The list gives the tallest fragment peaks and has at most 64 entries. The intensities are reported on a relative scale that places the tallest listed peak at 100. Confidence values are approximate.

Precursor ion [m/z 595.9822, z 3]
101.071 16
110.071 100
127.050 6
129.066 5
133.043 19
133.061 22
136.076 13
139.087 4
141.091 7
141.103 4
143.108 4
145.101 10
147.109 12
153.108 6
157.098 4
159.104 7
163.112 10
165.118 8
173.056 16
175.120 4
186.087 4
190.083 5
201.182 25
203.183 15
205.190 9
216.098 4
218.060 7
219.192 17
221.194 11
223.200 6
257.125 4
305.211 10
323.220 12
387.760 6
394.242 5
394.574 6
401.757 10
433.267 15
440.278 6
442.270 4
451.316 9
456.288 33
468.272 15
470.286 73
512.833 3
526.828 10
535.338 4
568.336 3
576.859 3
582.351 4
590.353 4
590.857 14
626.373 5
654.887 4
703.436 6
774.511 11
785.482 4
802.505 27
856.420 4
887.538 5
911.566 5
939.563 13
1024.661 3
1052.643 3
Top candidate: [iTRAQ8plex]-REIVHIQAGQC[Carbamidomethyl]GN
Estimated confidence: 50%
Other candidates: [iTRAQ8plex]-REIVHLQAGQC[Carbamidomethyl]GN (50%)
Measured neutral mass: 1784.925 Da
Ion assignments, taking the likeliest candidate: 110.071 imm(H); 470.286 b5^2; 802.505 b4; 133.061 y1; 133.043 imm(C(cam)); 173.056 y2-NH3; 101.071 imm(Q); 590.857 b7^2; 939.563 b5; 774.511 a4; 526.828 b6^2; 305.211 cleaved tag; 401.757 b4^2; 218.060 int C[Carbamidomethyl]G; 703.436 b3; 190.083 y2; 626.373 b8^2; 129.066 int AG; 911.566 a5; 590.353 b2; 186.087 int GQ; 785.482 b4-NH3; 582.351 b7-NH3^2; 654.887 b9^2; 257.125 int QAG; 1052.643 b6

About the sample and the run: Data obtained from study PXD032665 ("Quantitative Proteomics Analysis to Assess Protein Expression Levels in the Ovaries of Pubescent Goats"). The origin of the sample is Capra hircus. Digestion: trypsin. The mass spectrometer used for acquisition was Q Exactive HF.